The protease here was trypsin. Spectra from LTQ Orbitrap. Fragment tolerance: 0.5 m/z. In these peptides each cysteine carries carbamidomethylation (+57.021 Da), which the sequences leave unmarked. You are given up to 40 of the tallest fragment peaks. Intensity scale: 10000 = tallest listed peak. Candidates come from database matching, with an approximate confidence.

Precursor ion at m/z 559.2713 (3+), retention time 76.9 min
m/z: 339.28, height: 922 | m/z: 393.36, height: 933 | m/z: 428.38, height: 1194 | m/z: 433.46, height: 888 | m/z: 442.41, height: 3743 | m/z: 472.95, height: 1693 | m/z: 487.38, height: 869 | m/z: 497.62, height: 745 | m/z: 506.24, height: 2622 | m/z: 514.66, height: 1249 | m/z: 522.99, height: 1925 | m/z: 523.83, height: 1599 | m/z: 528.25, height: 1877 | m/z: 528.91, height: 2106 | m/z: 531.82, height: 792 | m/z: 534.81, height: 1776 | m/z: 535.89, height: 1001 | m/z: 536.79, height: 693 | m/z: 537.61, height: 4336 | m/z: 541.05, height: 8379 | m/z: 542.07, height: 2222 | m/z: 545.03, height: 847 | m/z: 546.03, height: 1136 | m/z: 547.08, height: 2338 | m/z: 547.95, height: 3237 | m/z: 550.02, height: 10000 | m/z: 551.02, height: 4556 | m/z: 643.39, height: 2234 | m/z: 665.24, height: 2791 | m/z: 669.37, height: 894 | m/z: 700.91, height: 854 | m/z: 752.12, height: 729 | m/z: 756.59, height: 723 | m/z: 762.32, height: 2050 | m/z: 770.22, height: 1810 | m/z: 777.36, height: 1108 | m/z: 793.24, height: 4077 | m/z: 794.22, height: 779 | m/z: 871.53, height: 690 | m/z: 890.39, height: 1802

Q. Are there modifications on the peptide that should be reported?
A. Yes, this peptide has a heavy SILAC label on K13.

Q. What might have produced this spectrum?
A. EHIMQMLQNPDWK[Label:13C(6)]
Est. probability: 99%
Runners-up: none close

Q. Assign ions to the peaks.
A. y2 (339.28), b7^2+ (442.41), b8^2+ (506.24), y5 (665.24), b11^2+ (669.37), b6-H2O (752.12), b12^2+ (762.32), b6 (770.22), y6 (793.24), y6 M+1 (794.22)

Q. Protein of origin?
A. Importin-5 (Ipo5, Q8BKC5), residues 361 to 373.